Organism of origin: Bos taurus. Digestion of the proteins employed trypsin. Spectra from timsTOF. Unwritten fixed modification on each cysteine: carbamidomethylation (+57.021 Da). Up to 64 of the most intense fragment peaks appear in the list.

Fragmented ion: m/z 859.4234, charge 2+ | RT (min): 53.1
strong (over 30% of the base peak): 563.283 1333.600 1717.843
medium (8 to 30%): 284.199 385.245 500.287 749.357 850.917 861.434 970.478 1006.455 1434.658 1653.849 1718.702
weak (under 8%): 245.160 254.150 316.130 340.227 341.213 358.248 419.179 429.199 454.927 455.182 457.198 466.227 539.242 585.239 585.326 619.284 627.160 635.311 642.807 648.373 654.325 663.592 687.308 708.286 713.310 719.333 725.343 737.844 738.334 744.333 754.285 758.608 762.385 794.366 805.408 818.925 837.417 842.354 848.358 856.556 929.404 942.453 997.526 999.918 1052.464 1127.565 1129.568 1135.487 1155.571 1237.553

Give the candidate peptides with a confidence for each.
LLGTPTEEQWPAM(+15.99)TK [confident, 99%]

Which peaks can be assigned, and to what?
b3 284.20; PAM(+15.99) internal 316.13; b4 385.25; y4 466.23; y5 563.28; y13-NH3 2+ 737.84; y6 749.36; y14-NH3 2+ 794.37; parent-NH3 2+ 850.92; y8 1006.46; a10 1127.57; y9 1135.49; b10 1155.57; y11 1333.60; y12 1434.66; parent 1717.84

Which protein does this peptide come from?
Cyclin-dependent kinase 5 (CDK5, Q02399), residues 218 to 232.